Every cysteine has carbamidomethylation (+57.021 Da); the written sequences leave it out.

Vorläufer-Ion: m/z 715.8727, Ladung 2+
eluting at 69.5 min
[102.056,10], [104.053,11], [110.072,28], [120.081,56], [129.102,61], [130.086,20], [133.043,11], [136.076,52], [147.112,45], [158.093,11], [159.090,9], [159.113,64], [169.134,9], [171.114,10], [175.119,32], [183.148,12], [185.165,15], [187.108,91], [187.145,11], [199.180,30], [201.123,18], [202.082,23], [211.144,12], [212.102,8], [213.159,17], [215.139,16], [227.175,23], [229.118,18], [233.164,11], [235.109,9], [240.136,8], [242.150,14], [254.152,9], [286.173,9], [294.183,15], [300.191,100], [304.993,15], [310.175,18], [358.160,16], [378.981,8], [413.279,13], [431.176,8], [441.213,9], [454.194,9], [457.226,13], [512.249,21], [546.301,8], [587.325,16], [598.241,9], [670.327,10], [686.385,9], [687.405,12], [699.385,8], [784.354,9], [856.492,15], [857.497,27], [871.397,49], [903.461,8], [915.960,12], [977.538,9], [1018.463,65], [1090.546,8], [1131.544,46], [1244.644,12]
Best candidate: SVLLFSNSAAMYK
Reliability: near certain, 99%
Mods: none
Theoretical neutral mass: 1429.7275 Da
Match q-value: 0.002
Observed mass: 1429.731 Da
Cleavage: one end was not made by the enzyme
Order not fixed by the main ion series: S1-V2, S8-A9
Fragment ions: 104.05 imm(M), 120.08 imm(F), 129.10 y1-H2O+, 130.09 y1-NH3+, 136.08 imm(Y), 147.11 y1+, 159.11 a2+, 185.17 int. VL-CO, 187.11 b2+, 199.18 int. LL-CO, 202.08 int. SN, 213.16 int. VL, 227.18 int. LL, 235.11 int. FS, 300.19 b3+, 310.18 y2+, 413.28 b4+, 441.21 y3+, 512.25 y4+, 670.33 y6+, 784.35 y7+, 871.40 y8+, 1018.46 y9+, 1131.54 y10+, 1244.64 y11+

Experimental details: Protease for the digest: trypsin. Precursors were fragmented using HCD; instrument: Q Exactive HF-X.